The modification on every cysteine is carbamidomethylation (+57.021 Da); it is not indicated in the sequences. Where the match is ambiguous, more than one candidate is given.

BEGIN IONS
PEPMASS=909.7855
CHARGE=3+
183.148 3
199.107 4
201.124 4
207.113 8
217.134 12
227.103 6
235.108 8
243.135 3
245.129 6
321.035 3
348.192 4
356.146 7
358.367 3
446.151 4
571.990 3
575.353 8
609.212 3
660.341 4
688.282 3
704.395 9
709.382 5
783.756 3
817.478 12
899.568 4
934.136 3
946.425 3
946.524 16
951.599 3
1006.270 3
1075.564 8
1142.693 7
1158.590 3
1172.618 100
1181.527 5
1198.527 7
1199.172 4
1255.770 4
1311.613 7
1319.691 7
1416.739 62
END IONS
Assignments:
int(PE-CO) 199.107
int(TV) 201.124
a2+ 207.113
int(PF-CO) 217.134
int(PE) 227.103
b2+ 235.108
int(LE) 243.135
int(PF) 245.129
b3+ 348.192
int(PEE) 356.146
int(DTND) 446.151
y5+ 575.353
y11++ 660.341
y6+ 704.395
y7+ 817.478
y8+ 946.524
y9+ 1075.564
y10+ 1172.618
b10+ 1198.527
b11+ 1311.613
y11+ 1319.691
y12+ 1416.739
Putative peptide: SFLYDTNDLEIPFPEELESTVLR (firm)
Modified residues: none; Chemical formula: C124H187N27O42; Monoisotopic mass: 2726.3327 Da; Cleavages seen: 11 of 22; Source protein: Conserved oligomeric Golgi complex subunit 8 (COG8, Q04632); Protein positions: 348-370; Organism: Saccharomyces cerevisiae; Order taken from the database: S1-F2, Y4-E10, S19-R23

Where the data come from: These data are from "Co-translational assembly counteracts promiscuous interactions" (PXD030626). organism=Saccharomyces cerevisiae. The sample: material: affinity pull-down eluate. Digest: trypsin. Spectra from Orbitrap Fusion Lumos. These are deconvoluted peaks, so an ion of higher charge, the precursor included, can appear at its 1+ m/z.